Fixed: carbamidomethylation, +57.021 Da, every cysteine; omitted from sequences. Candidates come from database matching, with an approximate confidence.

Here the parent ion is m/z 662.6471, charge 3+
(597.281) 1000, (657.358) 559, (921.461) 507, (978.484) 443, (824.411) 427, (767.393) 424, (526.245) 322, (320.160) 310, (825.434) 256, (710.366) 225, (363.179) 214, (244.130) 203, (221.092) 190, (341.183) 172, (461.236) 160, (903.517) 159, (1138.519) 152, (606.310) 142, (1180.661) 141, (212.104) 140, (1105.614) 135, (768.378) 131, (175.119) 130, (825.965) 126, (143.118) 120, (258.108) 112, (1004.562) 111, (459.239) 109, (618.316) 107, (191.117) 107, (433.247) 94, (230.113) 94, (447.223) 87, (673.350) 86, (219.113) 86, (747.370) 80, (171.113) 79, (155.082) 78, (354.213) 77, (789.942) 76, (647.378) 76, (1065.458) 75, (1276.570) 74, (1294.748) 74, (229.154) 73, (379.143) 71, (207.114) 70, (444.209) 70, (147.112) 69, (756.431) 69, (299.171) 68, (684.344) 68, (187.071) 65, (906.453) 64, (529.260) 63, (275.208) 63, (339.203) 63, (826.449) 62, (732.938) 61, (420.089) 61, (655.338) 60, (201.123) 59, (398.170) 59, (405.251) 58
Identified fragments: 175.119: y1 +R | 363.179: y3 +GM | 526.245: y4 +Y | 597.281: y5 +A | 710.366: y6 +I | 767.393: y7 +G | 824.411: y8 +G | 921.461: y9 +P | 461.236: y9++ | 978.484: y10 +G | 1138.519: y11 +C | 221.092: b2 +YG | 320.160: b3 +V | 433.247: b4 +L | 618.316: b6 +GQ | 747.370: b7 +E | 1065.458: b10 +TCG | 1276.570: b13 +PGG | 405.251: a4 | 143.118: int. LG-CO | 155.082: int. GP | 171.113: int. LG | 212.104: int. GPG | 230.113: int. QE-CO | 258.108: int. QE | 299.171: int. LGQ
Proposed peptide: YGVLGQETCGPGGIAYGMR
Chance of being right: 0.99
PTMs: only the fixed ones; Theoretical neutral mass: 1984.9135 Da; Matched intensity: 58%; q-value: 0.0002; Species: Anaerostipes caccae; Measured neutral mass: 1984.919 Da; Order not shown by the fragments: Y1-G2, G5-Q6, G17-M18

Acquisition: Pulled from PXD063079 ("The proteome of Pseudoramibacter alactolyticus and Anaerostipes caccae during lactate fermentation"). Species in the dataset: Anaerostipes caccae and Pseudoramibacter alactolyticus. The sample: material: cells; time: mid-exponential phase. The peptides result from digestion with trypsin. The fragmentation method was HCD, and the measurements were made on Q Exactive.